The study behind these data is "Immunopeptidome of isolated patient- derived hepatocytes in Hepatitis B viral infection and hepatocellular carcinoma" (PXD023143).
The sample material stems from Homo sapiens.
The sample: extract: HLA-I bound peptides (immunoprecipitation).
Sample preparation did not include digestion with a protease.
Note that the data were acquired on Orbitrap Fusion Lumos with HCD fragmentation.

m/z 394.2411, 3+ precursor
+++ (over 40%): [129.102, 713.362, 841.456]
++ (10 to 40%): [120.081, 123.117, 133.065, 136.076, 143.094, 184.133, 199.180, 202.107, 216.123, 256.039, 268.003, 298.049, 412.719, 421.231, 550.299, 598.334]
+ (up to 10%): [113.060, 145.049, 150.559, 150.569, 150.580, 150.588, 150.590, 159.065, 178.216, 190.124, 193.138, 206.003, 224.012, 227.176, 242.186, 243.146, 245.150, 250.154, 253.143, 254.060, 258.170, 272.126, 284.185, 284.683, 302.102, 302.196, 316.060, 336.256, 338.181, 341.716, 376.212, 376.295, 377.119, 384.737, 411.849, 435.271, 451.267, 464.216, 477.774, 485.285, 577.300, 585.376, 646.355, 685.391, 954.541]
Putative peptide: LLLKDFLRY
Assignment confidence: almost certain
Molecular formula: C58H93N13O13; Precursor mass error: -0.1 ppm; Intensity explained: 42%; Bond coverage: 6 of 8; Source protein: Kalirin (KALRN, O60229); Position in protein: 2068-2076; Neutral mass: 1179.701 Da; Stretches of unproven order: R8-Y9
Labelled peaks:
338.181,y2
451.267,y3
598.334,y4
713.362,y5
841.456,y6
421.231,y6++
954.541,y7
477.774,y7++
227.176,b2
412.719,y6-NH3++
199.180,a2
242.186,internal-LK
120.081,immonium F
136.076,immonium Y